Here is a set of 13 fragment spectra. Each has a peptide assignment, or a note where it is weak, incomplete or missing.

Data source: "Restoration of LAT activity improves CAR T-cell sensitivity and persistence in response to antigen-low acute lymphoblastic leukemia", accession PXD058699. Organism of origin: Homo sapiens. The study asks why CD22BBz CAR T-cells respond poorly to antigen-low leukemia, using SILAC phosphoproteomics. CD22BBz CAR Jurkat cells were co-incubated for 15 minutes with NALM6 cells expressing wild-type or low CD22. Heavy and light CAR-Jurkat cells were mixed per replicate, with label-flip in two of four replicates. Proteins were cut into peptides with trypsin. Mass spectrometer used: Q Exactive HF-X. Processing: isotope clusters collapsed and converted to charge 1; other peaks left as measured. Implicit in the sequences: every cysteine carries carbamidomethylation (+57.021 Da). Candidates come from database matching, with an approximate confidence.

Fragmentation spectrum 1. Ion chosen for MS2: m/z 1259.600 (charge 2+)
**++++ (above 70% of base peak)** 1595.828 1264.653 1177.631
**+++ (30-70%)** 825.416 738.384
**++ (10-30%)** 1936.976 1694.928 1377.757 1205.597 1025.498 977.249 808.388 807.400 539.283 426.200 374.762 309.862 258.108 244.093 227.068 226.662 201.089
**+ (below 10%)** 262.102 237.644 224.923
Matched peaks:
- y12, 1177.631
- y13, 1264.653
- y16, 1595.828
- y7, 738.384
- y8, 825.416
- y14, 1377.757
- int SSS-H2O, 244.093
- y8-NH3, 808.388
- y19, 1936.976
- y8-H2O, 807.400
- int SSS, 262.102
Leading candidate: S[+79.9663]SVDLNQVSMLSPAALSPASSSQR[+6.0201] (confidence 65%); else SS[+79.9663]VDLNQVSMLSPAALSPASSSQR[+6.0201] (confidence 25%)

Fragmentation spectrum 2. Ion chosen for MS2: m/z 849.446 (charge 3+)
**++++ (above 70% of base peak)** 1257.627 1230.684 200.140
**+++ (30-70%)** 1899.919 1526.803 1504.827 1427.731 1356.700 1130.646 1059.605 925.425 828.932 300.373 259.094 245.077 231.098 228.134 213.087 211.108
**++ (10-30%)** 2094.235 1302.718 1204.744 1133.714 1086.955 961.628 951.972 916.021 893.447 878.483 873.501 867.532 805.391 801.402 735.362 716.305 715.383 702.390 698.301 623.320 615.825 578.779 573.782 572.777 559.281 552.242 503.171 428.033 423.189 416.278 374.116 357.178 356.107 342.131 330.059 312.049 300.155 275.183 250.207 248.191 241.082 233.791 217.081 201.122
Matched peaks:
- a2, 200.140
- b9-H2O, 925.425
- y9, 1059.605
- b2, 228.134
- b2-NH3, 211.108
- y14, 1504.827
- y10, 1130.646
- b3, 357.178
- y11-H3PO4, 1133.714
- y2, 248.191
- y12, 1302.718
- y18 2+, 916.021
- y9-H3PO4, 961.628
- b6-H2O, 698.301
- y13 2+, 702.390
- y4-H3PO4, 416.278
- y7, 873.501
- y12-H3PO4, 1204.744
- b6, 716.305
Leading candidate: QVETEEAGVVTTATASVNLK[+4.0251]VS[+79.9663]PK[+4.0251] (confidence 99%)

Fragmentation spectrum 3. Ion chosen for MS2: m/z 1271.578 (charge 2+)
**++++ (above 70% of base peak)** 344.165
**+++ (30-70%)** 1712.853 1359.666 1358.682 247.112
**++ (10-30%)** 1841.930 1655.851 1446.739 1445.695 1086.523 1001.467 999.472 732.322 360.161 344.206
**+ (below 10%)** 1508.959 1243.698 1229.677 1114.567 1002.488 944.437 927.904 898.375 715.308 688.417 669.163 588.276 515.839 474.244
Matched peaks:
- y11, 1358.682
- y15, 1712.853
- y2, 344.206
- y12, 1445.695
- y8, 1001.467
- y14, 1655.851
- b6-H3PO4, 732.322
- b10-H3PO4, 1086.523
- y16, 1841.930
- b9-H3PO4, 999.472
- y9, 1114.567
- y4, 588.276
- y7, 944.437
- b4-H3PO4, 474.244
Leading candidate: YIS[+79.9663]QEEGPLSPFLGQLDEDYR[+6.0201] (confidence 99%)

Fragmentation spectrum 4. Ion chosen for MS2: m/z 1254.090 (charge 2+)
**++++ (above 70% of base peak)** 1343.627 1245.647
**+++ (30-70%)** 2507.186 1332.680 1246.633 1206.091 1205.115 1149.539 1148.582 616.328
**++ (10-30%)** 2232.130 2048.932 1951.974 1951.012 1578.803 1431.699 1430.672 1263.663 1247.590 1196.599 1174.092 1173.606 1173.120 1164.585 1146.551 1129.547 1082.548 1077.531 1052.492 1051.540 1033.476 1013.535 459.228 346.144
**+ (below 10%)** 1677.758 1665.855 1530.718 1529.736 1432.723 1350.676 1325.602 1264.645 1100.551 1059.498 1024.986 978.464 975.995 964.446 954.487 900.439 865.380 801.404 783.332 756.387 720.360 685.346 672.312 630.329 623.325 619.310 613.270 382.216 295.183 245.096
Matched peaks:
- y12-H3PO4, 1245.647
- y12, 1343.627
- y5, 616.328
- y13-H3PO4, 1332.680
- prec-H3PO4 2+, 1205.115
- prec, 2507.186
- b11-H2O, 1146.551
- y10-H3PO4, 1051.540
- b10, 1077.531
- int PM[+15.9949]T, 346.144
- b4, 459.228
- b10-CH4SO, 1013.535
- y16-H3PO4, 1665.855
- int PTSSFV, 619.310
- y9-H3PO4, 954.487
- y19-H3PO4 2+, 975.995
- y14, 1529.736
- y7-H3PO4, 756.387
- y6-H3PO4, 685.346
- y6, 783.332
- b9, 978.464
- y12-H3PO4 2+, 623.325
- int PM[+15.9949], 245.096
- y2, 295.183
- y19 2+, 1024.986
- y12 2+, 672.312
- y3, 382.216
Leading candidate: IPM[+15.9949]TPTSSFVSPPPPTAS[+79.9663]PHSNR[+6.0201] (confidence 99%)

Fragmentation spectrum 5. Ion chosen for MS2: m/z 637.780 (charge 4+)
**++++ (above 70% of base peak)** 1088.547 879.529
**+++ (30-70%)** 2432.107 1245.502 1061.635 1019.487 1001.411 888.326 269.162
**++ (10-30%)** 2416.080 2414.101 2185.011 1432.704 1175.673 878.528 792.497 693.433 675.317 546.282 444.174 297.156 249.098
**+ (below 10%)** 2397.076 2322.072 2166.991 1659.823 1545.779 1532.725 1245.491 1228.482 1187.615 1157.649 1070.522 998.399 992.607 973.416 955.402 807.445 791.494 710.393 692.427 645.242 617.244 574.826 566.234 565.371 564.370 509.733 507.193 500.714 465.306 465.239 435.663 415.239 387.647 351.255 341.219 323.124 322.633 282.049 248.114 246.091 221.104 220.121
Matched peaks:
- y9-H3PO4, 1088.547
- b11-H2O, 1245.502
- b8-NH3, 888.326
- b9-NH3, 1001.411
- y5, 675.317
- y4, 546.282
- b2-NH3, 249.098
- y19-H3PO4, 2185.011
- y12-H3PO4, 1432.704
- b8-H2O 2+, 444.174
- y6, 807.445
- y14-H3PO4, 1659.823
- b9-H2O 2+, 500.714
- y10-H3PO4, 1187.615
- b10-H2O 2+, 566.234
- b7-NH3 2+, 387.647
- y3, 415.239
- b5-H2O, 507.193
- b2-H2O, 248.114
- b6-NH3, 645.242
- b6-H2O 2+, 322.633
- b6-NH3 2+, 323.124
- y20-H3PO4, 2322.072
- y13-H3PO4, 1545.779
Leading candidate: QHSGDHENLMNVPS[+79.9663]DK[+4.0251]EMFSR[+6.0201] (confidence 99%)

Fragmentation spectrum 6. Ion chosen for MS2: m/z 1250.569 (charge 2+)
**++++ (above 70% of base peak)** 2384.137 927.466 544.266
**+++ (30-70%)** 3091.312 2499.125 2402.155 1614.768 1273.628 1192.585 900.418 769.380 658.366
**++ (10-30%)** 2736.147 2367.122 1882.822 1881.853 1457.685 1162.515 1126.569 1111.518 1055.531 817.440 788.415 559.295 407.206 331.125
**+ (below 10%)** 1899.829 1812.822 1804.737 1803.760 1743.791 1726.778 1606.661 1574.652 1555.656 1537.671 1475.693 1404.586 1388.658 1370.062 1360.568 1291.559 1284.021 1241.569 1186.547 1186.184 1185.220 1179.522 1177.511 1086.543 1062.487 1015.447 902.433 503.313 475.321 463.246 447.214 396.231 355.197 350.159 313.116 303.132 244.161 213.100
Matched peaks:
- y8, 927.466
- y5, 658.366
- y14, 1614.768
- y11, 1273.628
- y9, 1055.531
- y10, 1126.569
- b20-H3PO4 2+, 1111.518
- b7-H3PO4, 788.415
- y4, 559.295
- b4, 503.313
- y17-H3PO4, 1899.829
- b2-H2O, 244.161
- y16-H3PO4, 1812.822
- a4, 475.321
- y3, 396.231
- y12, 1388.658
- y15, 1743.791
- prec-H2O 2+, 1241.569
- b13-H3PO4, 1475.693
- y15-NH3, 1726.778
- b13-H2O, 1555.656
Leading candidate: K[+4.0251]EQISS[+79.9663]EPEDFAQPGDVYSQR[+6.0201] (confidence 80%); else K[+4.0251]EQIS[+79.9663]SEPEDFAQPGDVYSQR[+6.0201] (confidence 20%)

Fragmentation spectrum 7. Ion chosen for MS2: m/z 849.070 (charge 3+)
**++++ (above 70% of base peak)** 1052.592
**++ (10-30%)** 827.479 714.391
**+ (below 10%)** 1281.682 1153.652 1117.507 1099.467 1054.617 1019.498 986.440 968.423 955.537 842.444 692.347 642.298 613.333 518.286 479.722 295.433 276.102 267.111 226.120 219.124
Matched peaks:
- y9, 1052.592
- y6, 714.391
- y7, 827.479
- b8, 986.440
- int PQ, 226.120
- b9-H3PO4, 1019.498
- b6-H3PO4, 692.347
- b8-H2O, 968.423
- y11, 1281.682
- y8, 955.537
- b9-H2O, 1099.467
- int M[+15.9949]Q, 276.102
- y5, 613.333
- y9-NH3 2+, 518.286
- y10, 1153.652
- b19 2+, 1117.507
Leading candidate: EQT[+79.9663]LHTPVMM[+15.9949]QTPQLTSTIMR[+6.0201] (confidence 75%); else EQTLHT[+79.9663]PVM[+15.9949]MQTPQLTSTIMR[+6.0201] (confidence 15%)

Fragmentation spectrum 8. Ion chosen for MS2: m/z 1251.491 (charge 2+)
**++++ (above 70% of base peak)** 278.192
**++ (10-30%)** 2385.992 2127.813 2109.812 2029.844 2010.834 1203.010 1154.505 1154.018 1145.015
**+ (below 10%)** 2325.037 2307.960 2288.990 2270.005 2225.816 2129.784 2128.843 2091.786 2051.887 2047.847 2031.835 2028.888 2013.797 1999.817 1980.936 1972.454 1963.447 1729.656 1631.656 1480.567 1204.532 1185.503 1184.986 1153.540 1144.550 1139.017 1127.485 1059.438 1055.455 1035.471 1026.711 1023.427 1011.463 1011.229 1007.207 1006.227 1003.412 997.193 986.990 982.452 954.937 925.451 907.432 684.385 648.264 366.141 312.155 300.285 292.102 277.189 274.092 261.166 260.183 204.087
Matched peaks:
- y2, 278.192
- y8-H3PO4, 925.451
- y5, 684.385
- y8, 1023.427
- y2-NH3, 261.166
- b19-H2O, 2091.786
- y2-H2O, 260.183
- y14-H2O, 1631.656
- int PVD, 312.155
- y18-H2O 2+, 1003.412
Leading candidate: S[+79.9663]PVDSLSSSSSSYDGS[+79.9663]DR[+6.0201]EDPR[+6.0201] (confidence 10%); else SPVDS[+79.9663]LSSSSSSYDGS[+79.9663]DR[+6.0201]EDPR[+6.0201] (confidence 10%); else SPVDSLSSS[+79.9663]SSSYDGS[+79.9663]DR[+6.0201]EDPR[+6.0201] (confidence 5%); else SPVDSLSSSSSS[+79.9663]YDGS[+79.9663]DR[+6.0201]EDPR[+6.0201] (confidence 5%)

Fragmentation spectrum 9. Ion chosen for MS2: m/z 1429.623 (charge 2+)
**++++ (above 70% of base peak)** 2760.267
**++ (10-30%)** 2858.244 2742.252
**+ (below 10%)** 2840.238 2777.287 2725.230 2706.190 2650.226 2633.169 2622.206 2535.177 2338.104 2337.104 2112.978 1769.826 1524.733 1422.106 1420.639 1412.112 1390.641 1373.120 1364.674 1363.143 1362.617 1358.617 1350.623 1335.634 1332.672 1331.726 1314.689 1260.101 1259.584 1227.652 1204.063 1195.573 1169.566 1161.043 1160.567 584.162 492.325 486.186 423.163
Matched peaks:
- prec, 2858.244
- y20, 2338.104
- y20 2+, 1169.566
- y4, 492.325
- b4-H3PO4, 423.163
- y12, 1524.733
- y10, 1227.652
- y20-NH3 2+, 1161.043
- prec-H2O 2+, 1420.639
- y21-H3PO4 2+, 1204.063
- y17, 2112.978
- y20-H2O 2+, 1160.567
- y14, 1769.826
Leading candidate: HSES[+79.9663]PGATELNMCHSNCQNK[+4.0251]PTLR[+6.0201] (confidence 85%)

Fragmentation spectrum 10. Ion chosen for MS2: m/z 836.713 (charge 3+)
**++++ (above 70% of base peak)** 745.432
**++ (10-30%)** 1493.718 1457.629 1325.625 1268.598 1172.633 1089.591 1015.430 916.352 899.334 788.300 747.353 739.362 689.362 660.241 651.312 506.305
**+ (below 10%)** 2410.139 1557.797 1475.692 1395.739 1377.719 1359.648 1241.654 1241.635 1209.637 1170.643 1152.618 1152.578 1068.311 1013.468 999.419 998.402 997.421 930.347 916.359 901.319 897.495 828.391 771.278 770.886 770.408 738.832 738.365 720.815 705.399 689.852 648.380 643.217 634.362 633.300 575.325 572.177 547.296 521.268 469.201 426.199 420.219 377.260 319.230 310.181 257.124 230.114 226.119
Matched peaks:
- y7, 745.432
- y15 2+, 747.353
- y12, 1268.598
- y15, 1493.718
- b6, 660.241
- y13, 1325.625
- b9, 1015.430
- b7, 788.300
- b8-NH3, 899.334
- b9-NH3, 998.402
- int PAG, 226.119
- b6-NH3, 643.217
- b8, 916.359
- y15-H3PO4, 1395.739
- y9, 1013.468
- b9-H2O, 997.421
- y6, 648.380
- b5-NH3, 572.177
- y15-H2O, 1475.692
- a2, 230.114
- int QQ, 257.124
- b7-NH3, 771.278
- y3, 377.260
Leading candidate: QENCGAQQVPAGPGTST[+79.9663]PPSSPVR[+6.0201] (confidence 65%); else QENCGAQQVPAGPGTS[+79.9663]TPPSSPVR[+6.0201] (confidence 25%)

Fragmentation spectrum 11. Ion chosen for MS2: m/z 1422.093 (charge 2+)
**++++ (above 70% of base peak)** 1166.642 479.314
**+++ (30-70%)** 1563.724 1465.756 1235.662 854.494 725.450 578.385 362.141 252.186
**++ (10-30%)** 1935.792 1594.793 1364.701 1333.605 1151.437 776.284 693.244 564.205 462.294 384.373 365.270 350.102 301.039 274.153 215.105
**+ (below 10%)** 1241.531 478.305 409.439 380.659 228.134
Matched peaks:
- y10, 1166.642
- y4, 479.314
- y6, 725.450
- y7, 854.494
- y13-H3PO4, 1465.756
- y2, 252.186
- b3, 362.141
- y11-H3PO4, 1235.662
- y5, 578.385
- y13, 1563.724
- b6, 693.244
- y14-H3PO4, 1594.793
- y12-H3PO4, 1364.701
- b7-H2O, 776.284
- y3, 365.270
- b10, 1151.437
- b5, 564.205
- int M[+15.9949]SD, 350.102
- y4-NH3, 462.294
- b2, 215.105
- y21 2+, 1241.531
- int NI, 228.134
Leading candidate: DVM[+15.9949]SDETNNEETES[+79.9663]PSQEFVNITK[+4.0251] (confidence 98%)

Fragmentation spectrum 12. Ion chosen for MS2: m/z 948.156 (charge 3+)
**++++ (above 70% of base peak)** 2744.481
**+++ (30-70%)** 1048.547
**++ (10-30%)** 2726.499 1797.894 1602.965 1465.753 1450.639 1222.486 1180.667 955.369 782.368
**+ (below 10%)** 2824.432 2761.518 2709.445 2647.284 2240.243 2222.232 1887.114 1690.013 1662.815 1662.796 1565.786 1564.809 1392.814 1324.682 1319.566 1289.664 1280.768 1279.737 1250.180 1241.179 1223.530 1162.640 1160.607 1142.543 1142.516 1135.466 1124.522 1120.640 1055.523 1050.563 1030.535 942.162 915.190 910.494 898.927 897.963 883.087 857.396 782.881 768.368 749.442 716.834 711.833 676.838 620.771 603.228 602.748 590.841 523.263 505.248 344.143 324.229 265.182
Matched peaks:
- y9, 1048.547
- y14, 1602.965
- y10, 1180.667
- b13, 1450.639
- b8, 955.369
- b14-H3PO4, 1465.753
- b11-H2O, 1222.486
- b14 2+, 782.368
- y11, 1279.737
- b15, 1662.796
- b8-H3PO4, 857.396
- b13-H3PO4 2+, 676.838
- prec-H2O 3+, 942.162
- b5, 603.228
- y9-H2O, 1030.535
- y2, 265.182
- b11-H3PO4, 1142.516
- b2, 344.143
- b10-H2O, 1135.466
- y4, 523.263
- y6, 749.442
- y23-H2O 2+, 1241.179
- y20, 2240.243
- y15, 1690.013
- y12, 1392.814
- int PLL, 324.229
- y20 2+, 1120.640
- b5-H3PO4, 505.248
- b12-H2O, 1319.566
- b21 2+, 1160.607
- y10-H2O, 1162.640
- b21-H3PO4, 2222.232
- y23 2+, 1250.180
- b16 2+, 897.963
- y10 2+, 590.841
- b15-H3PO4, 1564.809
- b23 2+, 1289.664
Leading candidate: R[+6.0201]T[+79.9663]GSDHTNPTSPLLVK[+4.0251]PSDLLEENK[+4.0251] (confidence 80%); else R[+6.0201]TGS[+79.9663]DHTNPTSPLLVK[+4.0251]PSDLLEENK[+4.0251] (confidence 20%)

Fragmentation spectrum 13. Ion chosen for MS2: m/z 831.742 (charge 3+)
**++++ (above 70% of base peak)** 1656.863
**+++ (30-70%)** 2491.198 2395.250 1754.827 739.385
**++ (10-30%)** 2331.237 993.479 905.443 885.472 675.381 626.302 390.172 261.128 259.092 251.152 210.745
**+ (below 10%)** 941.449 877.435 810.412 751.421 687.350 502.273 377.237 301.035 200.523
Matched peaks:
- y16-H3PO4, 1656.863
- b6, 739.385
- y16, 1754.827
- b5, 626.302
- b3, 390.172
- b6-CH4SO, 675.381
- y17-H3PO4 2+, 885.472
- int HI, 251.152
- b2, 261.128
- prec-CH4SO 3+, 810.412
- y13-H3PO4 2+, 687.350
- y3, 377.237
Leading candidate: M[+15.9949]LEVHIPSVGPEAEGPR[+6.0201]QS[+79.9663]PEK[+4.0251] (confidence 85%)